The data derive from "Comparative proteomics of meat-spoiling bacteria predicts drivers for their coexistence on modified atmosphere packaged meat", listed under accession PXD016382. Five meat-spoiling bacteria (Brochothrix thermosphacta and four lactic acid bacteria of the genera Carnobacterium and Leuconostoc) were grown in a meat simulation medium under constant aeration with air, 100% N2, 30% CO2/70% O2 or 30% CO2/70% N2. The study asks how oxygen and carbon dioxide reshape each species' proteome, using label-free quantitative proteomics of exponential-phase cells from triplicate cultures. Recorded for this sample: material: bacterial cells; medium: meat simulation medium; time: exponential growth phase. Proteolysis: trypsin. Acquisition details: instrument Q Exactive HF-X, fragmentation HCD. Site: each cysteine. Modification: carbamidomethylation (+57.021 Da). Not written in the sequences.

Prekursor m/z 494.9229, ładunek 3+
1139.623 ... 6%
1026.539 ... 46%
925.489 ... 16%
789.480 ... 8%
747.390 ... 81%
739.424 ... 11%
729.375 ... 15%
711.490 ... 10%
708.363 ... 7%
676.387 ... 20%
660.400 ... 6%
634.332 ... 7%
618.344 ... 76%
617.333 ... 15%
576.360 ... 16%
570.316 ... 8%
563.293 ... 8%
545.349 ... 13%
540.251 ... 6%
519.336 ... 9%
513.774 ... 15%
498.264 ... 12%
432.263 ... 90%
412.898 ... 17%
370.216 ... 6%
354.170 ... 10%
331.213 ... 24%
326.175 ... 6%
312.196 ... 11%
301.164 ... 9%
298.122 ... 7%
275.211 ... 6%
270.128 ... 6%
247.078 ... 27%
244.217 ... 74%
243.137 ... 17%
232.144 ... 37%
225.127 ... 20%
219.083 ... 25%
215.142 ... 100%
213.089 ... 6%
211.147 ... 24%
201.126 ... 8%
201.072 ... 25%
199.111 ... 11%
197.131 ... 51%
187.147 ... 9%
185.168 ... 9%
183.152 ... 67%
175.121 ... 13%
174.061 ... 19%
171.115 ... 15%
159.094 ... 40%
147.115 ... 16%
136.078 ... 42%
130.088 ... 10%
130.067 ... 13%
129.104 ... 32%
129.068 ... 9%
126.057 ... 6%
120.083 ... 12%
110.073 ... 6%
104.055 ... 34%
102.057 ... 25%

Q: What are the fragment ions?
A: E immonium (102.057); M immonium (104.055); F immonium (120.083); y1-H2O (129.104); y1-NH3 (130.088); Y immonium (136.078); y1 (147.115); a2 (219.083); b2 (247.078); y2 (275.211); int DPI (326.175); y6(2+) (370.216); y11(3+) (412.898); int PITGE (498.264); y9(2+) (513.774); y4 (519.336); b5-H2O (540.251); y10(2+) (570.316); y5 (576.360); y6 (739.424); y8 (925.489); y9 (1026.539); y10 (1139.623)

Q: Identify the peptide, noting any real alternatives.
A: MDPITGEYGPFKK [confident, 99%]
Likely co-fragmented peptide: TPIMIVSAR (2+), giving y1 (175.121); b2 (199.111); b3 (312.196); y4 (432.263); y5 (545.349); y6 (676.387); y7 (789.480)